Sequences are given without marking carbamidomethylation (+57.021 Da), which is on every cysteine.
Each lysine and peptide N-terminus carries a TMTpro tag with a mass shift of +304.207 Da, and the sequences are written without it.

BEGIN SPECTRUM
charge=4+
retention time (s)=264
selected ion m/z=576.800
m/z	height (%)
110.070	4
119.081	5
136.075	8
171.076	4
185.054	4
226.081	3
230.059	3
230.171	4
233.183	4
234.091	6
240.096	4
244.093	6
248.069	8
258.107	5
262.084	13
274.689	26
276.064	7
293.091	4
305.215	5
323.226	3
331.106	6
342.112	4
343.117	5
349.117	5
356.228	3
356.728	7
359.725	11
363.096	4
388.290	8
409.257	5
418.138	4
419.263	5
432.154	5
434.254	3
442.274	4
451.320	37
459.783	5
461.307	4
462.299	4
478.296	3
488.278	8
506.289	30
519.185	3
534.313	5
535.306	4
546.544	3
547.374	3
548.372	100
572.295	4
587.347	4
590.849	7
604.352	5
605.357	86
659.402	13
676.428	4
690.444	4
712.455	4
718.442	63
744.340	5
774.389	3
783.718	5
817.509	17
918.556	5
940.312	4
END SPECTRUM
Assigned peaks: 451.320 -> y1, 548.372 -> y2, 274.689 -> y2^2, 676.428 -> y3, 744.340 -> y10^2, 506.289 -> b3, 605.357 -> b4, 718.442 -> b5, 817.509 -> b6, 918.556 -> b7, 659.402 -> y3-NH3, 488.278 -> b3-H2O, 587.347 -> b4-H2O, 478.296 -> a3, 690.444 -> a5, 572.295 -> prec-H2O^4, 230.059 -> int CS-H2O, 234.091 -> int TC-CO, 244.093 -> int DQ, 248.069 -> int CS, 262.084 -> int TC, 276.064 -> int CD, 331.106 -> int TCS-H2O, 349.117 -> int TCS, 363.096 -> int SCD, 305.215 -> tag ion
Suggested sequence: GGSVLVTCSTSCDQPK
Conf.: 99%
Elemental formula: C83[13C]14H164N22[15N]4O33S2
Calculated monoisotopic mass: 2303.1747 Da
Intensity explained: 73%
Bonds covered: 8 of 15
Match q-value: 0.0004
Protein match: Intercellular adhesion molecule 1 (ICAM1, P05362)
Protein positions: 41-56
Neutral mass: 2303.171 Da
Order taken from the database: G1-S3, C8-D13

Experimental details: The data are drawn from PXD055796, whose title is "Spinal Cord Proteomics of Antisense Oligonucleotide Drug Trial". The sample was taken from Homo sapiens. Recorded for this sample: run type: fraction series; material: spinal cord tissue; extract: high-pH reversed-phase peptide fraction; fraction: 86. The sample was digested using trypsin. Mass spectrometer: Orbitrap Astral. Fragmentation method: HCD.